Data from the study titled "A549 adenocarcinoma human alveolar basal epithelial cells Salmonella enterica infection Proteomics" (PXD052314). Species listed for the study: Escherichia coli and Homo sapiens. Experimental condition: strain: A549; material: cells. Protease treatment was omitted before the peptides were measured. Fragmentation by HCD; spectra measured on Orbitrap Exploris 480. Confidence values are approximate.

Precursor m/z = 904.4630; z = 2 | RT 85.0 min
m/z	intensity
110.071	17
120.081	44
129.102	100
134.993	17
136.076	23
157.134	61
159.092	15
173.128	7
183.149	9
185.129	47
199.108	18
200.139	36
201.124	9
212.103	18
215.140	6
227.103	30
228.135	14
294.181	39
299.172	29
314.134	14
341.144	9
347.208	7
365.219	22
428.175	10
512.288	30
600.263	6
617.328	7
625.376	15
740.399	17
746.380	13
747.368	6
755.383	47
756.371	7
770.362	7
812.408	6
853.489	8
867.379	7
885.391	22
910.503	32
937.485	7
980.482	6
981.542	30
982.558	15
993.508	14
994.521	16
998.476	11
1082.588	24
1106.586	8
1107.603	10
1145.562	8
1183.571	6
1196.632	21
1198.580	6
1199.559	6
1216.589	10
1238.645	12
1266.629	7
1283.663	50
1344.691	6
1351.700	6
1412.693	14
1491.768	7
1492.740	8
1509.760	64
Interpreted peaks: y2 = 294.181 | y3 = 365.219 | y4 = 512.288 | y5 = 625.376 | y6 = 740.399 | y7 = 853.489 | y8 = 910.503 | y9 = 981.542 | y10 = 1082.588 | y11 = 1196.632 | y12 = 1283.663 | y14 = 1509.760 | y14++ = 755.383 | y15++ = 812.408 | b2 = 185.129 | b3 = 299.172 | b12 = 1183.571 | y3-H2O = 347.208 | y12-NH3 = 1266.629 | y14-NH3 = 1492.740 | y14-H2O++ = 746.380 | a2 = 157.134 | internal PE-CO = 199.108 | internal AK = 200.139 | internal NP = 212.103 | internal PE = 227.103 | internal LN = 228.135 | internal PES = 314.134 | internal NPE = 341.144 | internal NPES = 428.175 | internal PESNTA = 600.263 | imm. F = 120.081
Putative peptide: ALNPESNTAGLDIFAKF [99%]
Formula: C82H126N20O26
Theoretical neutral mass: 1806.9152 Da
Backbone bonds with an ion: 13 of 16
Measured neutral mass: 1806.911 Da
Residues whose order the peaks leave open: A1-L2, P4-E5, K16-F17